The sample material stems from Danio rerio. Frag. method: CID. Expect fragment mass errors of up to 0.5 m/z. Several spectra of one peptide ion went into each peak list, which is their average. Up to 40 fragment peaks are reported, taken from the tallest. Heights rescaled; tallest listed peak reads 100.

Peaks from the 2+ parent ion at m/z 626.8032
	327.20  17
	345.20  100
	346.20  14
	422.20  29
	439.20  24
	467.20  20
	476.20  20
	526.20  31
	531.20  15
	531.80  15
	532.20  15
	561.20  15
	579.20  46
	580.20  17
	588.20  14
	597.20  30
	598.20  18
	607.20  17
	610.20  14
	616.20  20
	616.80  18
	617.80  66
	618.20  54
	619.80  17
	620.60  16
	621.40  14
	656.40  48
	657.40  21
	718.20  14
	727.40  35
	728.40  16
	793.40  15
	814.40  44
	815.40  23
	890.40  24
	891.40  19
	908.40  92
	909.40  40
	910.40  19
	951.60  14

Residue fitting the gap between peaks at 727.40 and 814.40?
For a gap of 87.00, the match is serine (S), with residue mass 87.03.

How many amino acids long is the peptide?
Length: 11 residues.

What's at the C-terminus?
The residue is lysine (K).

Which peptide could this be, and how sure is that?
(ac)-MQHSAPVDPTK
Probability correct: 99%

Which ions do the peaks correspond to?
345.20 -> y3, 656.40 -> y6, 727.40 -> y7, 814.40 -> y8, 951.60 -> y9, 476.20 -> y9(2+), 439.20 -> b3, 526.20 -> b4, 597.20 -> b5, 793.40 -> b7, 908.40 -> b8, 327.20 -> y3-H2O, 422.20 -> b3-NH3, 579.20 -> b5-H2O, 890.40 -> b8-H2O, 617.80 -> prec-H2O(2+), 657.40 -> y6+i, 728.40 -> y7+i, 815.40 -> y8+i, 909.40 -> b8+i

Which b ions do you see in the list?
b3, b4, b5, b7 and b8.

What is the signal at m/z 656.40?
At m/z 656.40: y6, corresponding to the last 6 residues (PVDPTK), charge 1+.

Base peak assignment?
The ion at m/z 345.20 is y3, corresponding to the last 3 residues (PTK), charge 1+.

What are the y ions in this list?
y3, y6, y7, y8 and y9.